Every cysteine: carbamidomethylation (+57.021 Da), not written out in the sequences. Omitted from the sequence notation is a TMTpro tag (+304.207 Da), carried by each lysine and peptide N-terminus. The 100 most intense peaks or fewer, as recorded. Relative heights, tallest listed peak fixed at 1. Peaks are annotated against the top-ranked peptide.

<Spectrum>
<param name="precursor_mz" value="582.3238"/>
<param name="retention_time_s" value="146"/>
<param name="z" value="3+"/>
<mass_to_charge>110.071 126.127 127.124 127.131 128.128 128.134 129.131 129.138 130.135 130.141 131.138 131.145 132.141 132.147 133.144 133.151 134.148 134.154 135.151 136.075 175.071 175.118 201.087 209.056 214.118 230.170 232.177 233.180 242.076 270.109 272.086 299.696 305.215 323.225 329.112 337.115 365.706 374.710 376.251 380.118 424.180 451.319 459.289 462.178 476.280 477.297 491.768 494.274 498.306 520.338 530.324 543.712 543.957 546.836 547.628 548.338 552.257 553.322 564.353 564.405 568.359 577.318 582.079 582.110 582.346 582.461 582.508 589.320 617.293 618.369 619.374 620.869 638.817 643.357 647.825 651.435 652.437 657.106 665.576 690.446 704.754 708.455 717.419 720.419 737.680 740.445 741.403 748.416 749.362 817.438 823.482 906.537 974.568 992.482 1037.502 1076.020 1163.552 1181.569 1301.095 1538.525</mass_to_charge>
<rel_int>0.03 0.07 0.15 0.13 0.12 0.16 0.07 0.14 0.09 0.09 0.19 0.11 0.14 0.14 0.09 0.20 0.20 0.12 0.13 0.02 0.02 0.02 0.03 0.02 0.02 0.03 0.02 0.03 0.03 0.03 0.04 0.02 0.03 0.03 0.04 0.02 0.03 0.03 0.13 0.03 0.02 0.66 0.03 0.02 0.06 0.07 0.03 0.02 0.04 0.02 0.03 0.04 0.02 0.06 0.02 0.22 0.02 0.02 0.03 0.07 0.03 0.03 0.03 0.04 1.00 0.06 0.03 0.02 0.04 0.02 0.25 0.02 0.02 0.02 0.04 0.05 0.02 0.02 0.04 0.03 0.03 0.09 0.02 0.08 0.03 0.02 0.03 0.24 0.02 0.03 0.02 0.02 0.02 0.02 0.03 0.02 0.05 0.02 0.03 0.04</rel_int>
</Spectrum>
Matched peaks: 451.32 (y1 +K), 564.41 (y2 +I), 651.44 (y3 +S), 708.46 (y4 +G), 823.48 (y5 +D), 376.25 (b1 +A), 477.30 (b2 +T), 548.34 (b3 +A), 619.37 (b4 +A), 748.42 (b5 +E), 1037.50 (b8 +SSD), 1181.57 (b10 +GS), 690.45 (y4-H2O), 459.29 (b2-H2O), 530.32 (b3-H2O), 817.44 (b6-H2O), 1163.55 (b10-H2O), 520.34 (a3), 720.42 (a5), 175.07 (internal-SS), 201.09 (internal-AE), 305.22 (cleaved tag), 126.13 (tag reporter), 127.12 (tag reporter), 127.13 (tag reporter), 128.13 (tag reporter), 128.13 (tag reporter), 129.13 (tag reporter), 129.14 (tag reporter), 130.14 (tag reporter), 130.14 (tag reporter), 131.14 (tag reporter), 131.15 (tag reporter), 132.14 (tag reporter), 132.15 (tag reporter), 133.14 (tag reporter), 133.15 (tag reporter), 134.15 (tag reporter), 134.15 (tag reporter), 135.15 (tag reporter), 652.44 (y3 isotope)
Likeliest peptide: ATAAESSDGSIK (prob. 0.99)
Calculated monoisotopic mass: 1743.9500 Da
Bonds covered: 10 of 11
Source protein: Kalirin (KALRN, O60229)
Observed mass: 1743.950 Da
Order not shown by the fragments: none

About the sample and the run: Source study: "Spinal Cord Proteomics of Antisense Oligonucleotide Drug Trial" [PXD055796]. This one is from Homo sapiens. Conditions of this sample: run type: fraction series; material: spinal cord tissue; extract: high-pH reversed-phase peptide fraction; fraction: 62. The peptides come from proteins digested with trypsin. Setup: Orbitrap Astral, HCD.